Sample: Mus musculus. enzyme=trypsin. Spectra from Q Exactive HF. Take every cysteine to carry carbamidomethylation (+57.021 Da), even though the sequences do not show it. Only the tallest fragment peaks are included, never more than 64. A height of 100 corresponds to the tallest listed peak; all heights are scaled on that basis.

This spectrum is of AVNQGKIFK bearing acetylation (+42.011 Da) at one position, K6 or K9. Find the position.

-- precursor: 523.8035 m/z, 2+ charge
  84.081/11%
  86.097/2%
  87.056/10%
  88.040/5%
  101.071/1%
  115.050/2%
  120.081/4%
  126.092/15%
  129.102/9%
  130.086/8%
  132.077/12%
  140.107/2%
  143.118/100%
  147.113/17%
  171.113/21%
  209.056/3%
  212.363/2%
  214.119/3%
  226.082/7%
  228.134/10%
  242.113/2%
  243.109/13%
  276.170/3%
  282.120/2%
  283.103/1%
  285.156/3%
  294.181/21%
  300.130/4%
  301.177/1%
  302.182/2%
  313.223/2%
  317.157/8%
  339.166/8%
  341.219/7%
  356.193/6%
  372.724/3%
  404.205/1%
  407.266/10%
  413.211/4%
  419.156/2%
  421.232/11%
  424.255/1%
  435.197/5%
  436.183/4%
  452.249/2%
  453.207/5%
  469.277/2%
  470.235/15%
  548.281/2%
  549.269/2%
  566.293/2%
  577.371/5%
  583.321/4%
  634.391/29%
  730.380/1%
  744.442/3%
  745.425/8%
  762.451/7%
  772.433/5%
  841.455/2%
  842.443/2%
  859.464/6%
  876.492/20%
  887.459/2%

Looking at y1 at 147.113, y2 at 294.181 and y3 at 407.266, the match is with K6, not with K9. Answer: K6 (AVNQGK[Acetyl]IFK).

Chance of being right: 99%
Assignments:
immonium K-17: 84.08
immonium L/I: 86.10
immonium N: 87.06
immonium Q: 101.07
immonium F: 120.08
immonium K(ac)-17: 126.09
y1-18: 129.10
y1-17: 130.09
a2: 143.12
y1: 147.11
b2: 171.11
internal-VN: 214.12
internal-GK[Acetyl]: 228.13
internal-NQ: 243.11
y2-18: 276.17
b3: 285.16
y2: 294.18
internal-NQG: 300.13
internal-GK[Acetyl]I: 341.22
internal-QGK[Acetyl]: 356.19
y3: 407.27
b4: 413.21
b5-17: 453.21
internal-QGK[Acetyl]I: 469.28
b5: 470.24
y4: 577.37
y5: 634.39
y6-17: 745.43
y6: 762.45
y7-17: 859.46
y7: 876.49